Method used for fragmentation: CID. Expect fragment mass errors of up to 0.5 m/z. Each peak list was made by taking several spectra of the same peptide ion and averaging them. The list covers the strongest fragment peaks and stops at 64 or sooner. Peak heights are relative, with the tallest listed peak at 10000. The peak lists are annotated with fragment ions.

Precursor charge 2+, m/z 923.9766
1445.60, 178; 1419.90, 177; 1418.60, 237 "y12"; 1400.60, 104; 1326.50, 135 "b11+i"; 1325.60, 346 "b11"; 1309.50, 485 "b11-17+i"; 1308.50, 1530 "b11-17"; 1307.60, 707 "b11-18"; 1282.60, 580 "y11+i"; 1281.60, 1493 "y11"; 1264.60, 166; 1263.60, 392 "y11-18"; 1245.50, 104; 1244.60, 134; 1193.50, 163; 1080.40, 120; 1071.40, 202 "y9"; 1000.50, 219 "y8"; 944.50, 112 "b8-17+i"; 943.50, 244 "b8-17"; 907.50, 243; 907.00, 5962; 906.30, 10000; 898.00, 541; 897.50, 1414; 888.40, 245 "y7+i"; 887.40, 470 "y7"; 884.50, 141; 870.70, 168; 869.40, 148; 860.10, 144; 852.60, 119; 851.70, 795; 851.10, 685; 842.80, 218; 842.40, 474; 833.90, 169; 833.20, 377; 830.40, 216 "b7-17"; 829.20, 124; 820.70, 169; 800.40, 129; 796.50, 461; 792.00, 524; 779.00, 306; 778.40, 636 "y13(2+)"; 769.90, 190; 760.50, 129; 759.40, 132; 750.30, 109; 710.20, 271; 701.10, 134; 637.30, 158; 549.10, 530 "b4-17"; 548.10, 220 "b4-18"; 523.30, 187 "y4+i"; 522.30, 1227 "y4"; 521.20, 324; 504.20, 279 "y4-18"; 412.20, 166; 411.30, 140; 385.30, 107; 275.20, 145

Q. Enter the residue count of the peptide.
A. Residue count: 15.

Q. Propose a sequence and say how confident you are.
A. QYHHPLAIHLDHHTK (near certain)

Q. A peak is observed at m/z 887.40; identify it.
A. The signal at m/z 887.40 is annotated y7: the last 7 residues (HLDHHTK), charge 1+.

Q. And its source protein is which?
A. D-tagatose-1,6-bisphosphate aldolase subunit GatY (gatY, P0C8J6), residues 72 to 86.